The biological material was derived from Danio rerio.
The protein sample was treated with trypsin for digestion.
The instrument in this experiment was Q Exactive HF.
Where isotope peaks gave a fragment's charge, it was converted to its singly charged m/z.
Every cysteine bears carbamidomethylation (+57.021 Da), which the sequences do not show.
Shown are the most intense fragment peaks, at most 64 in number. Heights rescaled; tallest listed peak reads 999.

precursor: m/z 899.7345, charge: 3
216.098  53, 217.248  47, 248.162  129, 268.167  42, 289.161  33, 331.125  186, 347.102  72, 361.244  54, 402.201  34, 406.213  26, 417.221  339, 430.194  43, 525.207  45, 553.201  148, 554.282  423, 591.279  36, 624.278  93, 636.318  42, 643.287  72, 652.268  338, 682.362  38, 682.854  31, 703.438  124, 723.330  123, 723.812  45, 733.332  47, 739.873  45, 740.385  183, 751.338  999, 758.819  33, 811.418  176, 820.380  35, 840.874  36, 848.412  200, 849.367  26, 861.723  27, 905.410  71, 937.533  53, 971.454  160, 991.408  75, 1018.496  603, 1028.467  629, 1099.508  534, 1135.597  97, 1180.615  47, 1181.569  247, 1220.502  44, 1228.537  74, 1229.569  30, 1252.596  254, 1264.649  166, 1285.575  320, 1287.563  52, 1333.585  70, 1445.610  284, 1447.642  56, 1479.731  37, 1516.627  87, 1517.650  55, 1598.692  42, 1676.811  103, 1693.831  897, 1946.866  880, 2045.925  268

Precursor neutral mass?
Evaluating 3 × (m/z − 1.00728) gives 2696.182 Da.

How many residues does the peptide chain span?
Its length is 26 residues.

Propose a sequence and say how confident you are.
{"DGQDHVVPGLYACGEAGCASVHGANR": 0.99}

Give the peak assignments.
internal PGL at 268.167 | y2 at 289.161 | internal CGE at 347.102 | y8 2+ at 406.213 | y4 at 417.221 | a5 at 525.207 | b5 at 553.201 | y5 at 554.282 | b11 2+ at 591.279 | a6 at 624.278 | y6-NH3 at 636.318 | y13 2+ at 643.287 | b6 at 652.268 | b7-H2O at 733.332 | y7 at 740.385 | b7 at 751.338 | y15 2+ at 758.819 | y8 at 811.418 | b9 at 905.410 | y9 at 971.454 | b10 at 1018.496 | y10 at 1028.467 | y11 at 1099.508 | b11 at 1181.569 | y12 at 1228.537 | b12 at 1252.596 | y13 at 1285.575 | y14 at 1445.610 | y15 at 1516.627 | b15 at 1598.692 | y19 at 1946.866 | y20 at 2045.925

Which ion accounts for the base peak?
At m/z 751.338 the ion is b7, which denotes the first 7 residues (DGQDHVV), charge 1+.

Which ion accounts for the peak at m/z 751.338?
What appears at m/z 751.338 is b7, namely the first 7 residues (DGQDHVV), charge 1+.

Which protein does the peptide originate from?
Succinate dehydrogenase [ubiquinone] flavoprotein subunit, mitochondrial (sdha, Q7ZVF3), residues 423 to 448.

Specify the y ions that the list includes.
y2, y4, y5, y7, y8, y9, y10, y11, y12, y13, y14, y15, y19 and y20.